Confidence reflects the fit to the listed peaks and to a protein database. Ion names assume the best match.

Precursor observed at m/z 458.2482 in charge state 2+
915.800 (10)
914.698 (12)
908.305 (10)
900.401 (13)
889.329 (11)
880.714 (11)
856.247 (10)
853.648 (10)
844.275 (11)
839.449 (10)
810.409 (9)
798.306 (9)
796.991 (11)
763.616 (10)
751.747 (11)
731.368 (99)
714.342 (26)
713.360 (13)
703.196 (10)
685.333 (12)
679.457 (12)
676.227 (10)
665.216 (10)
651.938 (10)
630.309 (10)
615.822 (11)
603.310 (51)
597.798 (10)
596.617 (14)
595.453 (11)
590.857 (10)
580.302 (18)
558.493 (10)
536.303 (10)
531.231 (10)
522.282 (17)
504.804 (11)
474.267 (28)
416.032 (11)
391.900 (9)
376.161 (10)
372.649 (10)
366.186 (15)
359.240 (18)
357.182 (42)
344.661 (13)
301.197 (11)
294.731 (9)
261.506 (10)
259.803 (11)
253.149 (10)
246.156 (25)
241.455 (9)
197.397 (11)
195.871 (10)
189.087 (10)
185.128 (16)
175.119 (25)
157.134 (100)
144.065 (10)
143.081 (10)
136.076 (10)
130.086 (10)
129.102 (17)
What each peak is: 175.119 is y1 +R, 246.156 is y2 +A, 359.240 is y3 +I, 474.267 is y4 +D, 603.310 is y5 +E, 731.368 is y6 +Q, 366.186 is y6^2, 185.128 is b2 +AL, 713.360 is y6-H2O, 714.342 is y6-NH3, 357.182 is y6-H2O^2, 157.134 is a2
Assignment: ALQEDIAR (prob. 99%)
Mods: none | Formula: C38H66N12O14 | Monoisotopic mass: 914.4821 Da | Error: -0.3 ppm | Explained intensity: 45% | Cleavages seen: 6 of 7 | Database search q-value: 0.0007 | Protein match: C2 NT-type domain-containing protein (CHLRE_09g392655v5, A0A2K3DEA8) | Protein positions: 710-717 | Protein's organism: Chlamydomonas reinhardtii | Order taken from the database: A1-L2

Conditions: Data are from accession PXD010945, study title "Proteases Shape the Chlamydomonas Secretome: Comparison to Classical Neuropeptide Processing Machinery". Sample: Chlamydomonas reinhardtii. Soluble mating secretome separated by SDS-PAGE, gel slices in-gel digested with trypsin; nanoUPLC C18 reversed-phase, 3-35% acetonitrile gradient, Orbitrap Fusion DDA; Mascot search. The sample: material: soluble secretome of mating gametes; extract: SDS-PAGE gel slice, tryptic digest. The digesting enzyme was trypsin. Note that the instrument was Orbitrap Fusion.